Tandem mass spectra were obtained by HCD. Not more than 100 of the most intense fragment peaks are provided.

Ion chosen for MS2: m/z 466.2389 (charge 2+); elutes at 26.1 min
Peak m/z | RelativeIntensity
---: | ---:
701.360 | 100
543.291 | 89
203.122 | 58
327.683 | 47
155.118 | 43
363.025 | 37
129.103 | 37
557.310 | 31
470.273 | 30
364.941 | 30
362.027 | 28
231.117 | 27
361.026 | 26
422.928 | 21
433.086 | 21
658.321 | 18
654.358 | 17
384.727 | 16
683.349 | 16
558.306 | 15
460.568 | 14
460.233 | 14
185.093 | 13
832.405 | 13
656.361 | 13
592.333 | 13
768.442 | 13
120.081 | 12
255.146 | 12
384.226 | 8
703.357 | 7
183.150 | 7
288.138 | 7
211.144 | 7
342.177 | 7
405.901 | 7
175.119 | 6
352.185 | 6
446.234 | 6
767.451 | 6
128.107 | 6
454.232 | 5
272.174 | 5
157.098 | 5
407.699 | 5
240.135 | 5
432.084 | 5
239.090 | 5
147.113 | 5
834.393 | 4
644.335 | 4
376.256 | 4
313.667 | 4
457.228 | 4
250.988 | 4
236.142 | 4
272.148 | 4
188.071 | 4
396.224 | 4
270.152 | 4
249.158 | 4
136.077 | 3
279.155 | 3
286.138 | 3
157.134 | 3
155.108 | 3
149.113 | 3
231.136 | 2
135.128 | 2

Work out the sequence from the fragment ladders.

The precursor ion at m/z 466.2389 carries charge 2+, so its neutral mass is 930.463 Da.

y fragments, read from the C-terminus, starting with one water and one proton (19.018):
y1 175.119: +156.101 = R
y2 272.174: +97.055 = P
y4 446.234: +174.060 = possibly S + S
y5 543.291: +97.057 = P
y6 644.335: +101.044 = T
y7 701.360: +57.025 = G
y8 832.405: +131.045 = M
From: last y ion; to: whole peptide (MH+); difference: 99.07 = V

Beginning at a proton (1.007), read the b ions from the N-terminus:
b2 231.117: +230.110 = a gap, perhaps E + T, or M + V
b3 288.138: +57.021 = G

These singly charged ions give only part of the sequence: VMGTP[gap 174.060]PR.

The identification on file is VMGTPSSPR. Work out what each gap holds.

Gap 174.060 -> SS (174.064)
Its calculated mass is 930.459 Da, and the precursor gives 930.463.

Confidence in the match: 99%
Fragment annotation: y1 175.119, y2 272.174, y4 446.234, y5 543.291, y5^2 272.148, y6 644.335, y7 701.360, y8 832.405, b2 231.117, b3 288.138, y2-NH3 255.146, y3-NH3 342.177, y6-H2O^2 313.667, y7-H2O 683.349, y8-H2O^2 407.699, a2 203.122, p-H2O^2 457.228, internal TPS 286.138